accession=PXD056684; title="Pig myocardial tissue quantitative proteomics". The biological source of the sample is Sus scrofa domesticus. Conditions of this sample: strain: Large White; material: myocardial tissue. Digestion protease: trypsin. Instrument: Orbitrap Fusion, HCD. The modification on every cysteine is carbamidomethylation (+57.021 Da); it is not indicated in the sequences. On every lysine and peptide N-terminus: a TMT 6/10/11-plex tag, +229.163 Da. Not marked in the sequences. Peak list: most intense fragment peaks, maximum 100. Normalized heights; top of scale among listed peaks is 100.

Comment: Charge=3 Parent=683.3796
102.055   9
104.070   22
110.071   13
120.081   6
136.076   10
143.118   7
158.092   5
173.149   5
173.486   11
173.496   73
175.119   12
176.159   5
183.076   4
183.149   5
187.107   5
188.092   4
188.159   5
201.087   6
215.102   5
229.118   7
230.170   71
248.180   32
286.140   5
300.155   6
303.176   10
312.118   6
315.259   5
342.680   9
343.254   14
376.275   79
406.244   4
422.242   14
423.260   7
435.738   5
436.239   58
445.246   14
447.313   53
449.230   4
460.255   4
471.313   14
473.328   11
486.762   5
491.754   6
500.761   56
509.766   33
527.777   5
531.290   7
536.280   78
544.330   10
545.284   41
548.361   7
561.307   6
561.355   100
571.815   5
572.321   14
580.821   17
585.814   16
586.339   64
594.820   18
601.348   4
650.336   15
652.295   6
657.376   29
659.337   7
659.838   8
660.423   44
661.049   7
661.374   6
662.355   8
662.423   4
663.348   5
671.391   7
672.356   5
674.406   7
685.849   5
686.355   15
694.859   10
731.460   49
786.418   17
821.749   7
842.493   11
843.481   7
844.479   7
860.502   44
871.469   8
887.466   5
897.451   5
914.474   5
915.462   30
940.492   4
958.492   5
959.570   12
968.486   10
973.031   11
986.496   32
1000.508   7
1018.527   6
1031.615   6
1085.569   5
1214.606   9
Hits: {"MAGDPVAN[Deamidated]VRFNVAK": "fairly high"}
Mods: deamidation on N8 | Chemical formula: C85[13C]8H152N22[15N]2O25S | Calculated monoisotopic mass: 2047.1290 Da | Share of listed intensity explained: 22% | Cleavages seen: 8 of 14 | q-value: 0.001 | Order not fixed by the main ion series: A2-P5, V6-A7, R10-F11, N12-V13
Marked peaks:
y1 376.275
y2 447.313
y4 660.423
y10++ 674.406
y14++ 844.479
b7 871.469
b8 986.496
b9 1085.569
b11++ 694.859
b8-H2O 968.486
b11-H2O++ 685.849
b11-NH3++ 686.355
a8 958.492
imm F 120.081
whole tag 230.170